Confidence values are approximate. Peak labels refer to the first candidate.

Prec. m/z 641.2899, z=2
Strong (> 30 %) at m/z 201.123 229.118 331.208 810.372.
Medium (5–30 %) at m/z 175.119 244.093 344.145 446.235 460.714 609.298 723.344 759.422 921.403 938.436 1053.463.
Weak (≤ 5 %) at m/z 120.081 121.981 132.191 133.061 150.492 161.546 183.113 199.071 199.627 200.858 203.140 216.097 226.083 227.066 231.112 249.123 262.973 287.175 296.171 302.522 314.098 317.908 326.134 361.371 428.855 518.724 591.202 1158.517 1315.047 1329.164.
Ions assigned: 201.123 -> a2+, 810.372 -> y7+, 331.208 -> y3+, 229.118 -> b2+, 1053.463 -> y9+, 723.344 -> y6+, 938.436 -> y8+, 244.093 -> internal DQ, 921.403 -> y8-NH3+, 446.235 -> y4+, 609.298 -> y5+, 175.119 -> y1+, 344.145 -> b3+, 460.714 -> y8-H2O++, 326.134 -> b3-H2O+, 518.724 -> y9-NH3++, 216.097 -> internal QS
Likeliest peptide: DLDQSNYDGVR (very strong)
PTMs: none; Formula: C52H80N16O22; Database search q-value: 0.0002; Observed mass: 1280.565 Da

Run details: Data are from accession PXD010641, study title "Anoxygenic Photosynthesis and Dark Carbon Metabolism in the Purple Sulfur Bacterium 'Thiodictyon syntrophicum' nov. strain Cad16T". Organism(s): Candidatus Thiodictyon syntrophicum str. Cad16. For digestion, trypsin was used. The fragmentation method was HCD, and the measurements were made on Q Exactive.